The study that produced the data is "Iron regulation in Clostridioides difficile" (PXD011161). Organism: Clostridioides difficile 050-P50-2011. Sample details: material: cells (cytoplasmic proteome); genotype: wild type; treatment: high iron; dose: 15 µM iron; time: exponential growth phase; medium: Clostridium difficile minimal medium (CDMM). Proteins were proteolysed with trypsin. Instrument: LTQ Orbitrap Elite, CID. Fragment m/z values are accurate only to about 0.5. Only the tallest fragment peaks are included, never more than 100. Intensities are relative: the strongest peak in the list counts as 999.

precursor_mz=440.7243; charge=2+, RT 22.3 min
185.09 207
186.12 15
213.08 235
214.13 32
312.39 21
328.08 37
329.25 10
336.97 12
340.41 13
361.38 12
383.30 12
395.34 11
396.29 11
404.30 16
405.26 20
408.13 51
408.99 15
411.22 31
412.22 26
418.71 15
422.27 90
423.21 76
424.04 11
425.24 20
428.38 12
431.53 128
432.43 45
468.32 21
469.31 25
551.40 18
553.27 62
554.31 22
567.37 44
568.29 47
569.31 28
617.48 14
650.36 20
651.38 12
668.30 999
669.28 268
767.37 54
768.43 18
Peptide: IVDGAYDK - 95%
Mods: none
Precursor mass error: +0.3 ppm
Cleavages seen: 4 of 7
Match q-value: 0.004
Order not fixed by the main ion series: G4-A5, Y6-K8
Fragment matches: 185.09 is a2, 213.08 is b2, 328.08 is b3, 408.13 is y3-NH3, 408.99 is y3-NH3 isotope, 425.24 is y3, 431.53 is p-H2O++, 553.27 is y5, 554.31 is y5 isotope, 668.30 is y6, 669.28 is y6 isotope, 767.37 is y7, 768.43 is y7 isotope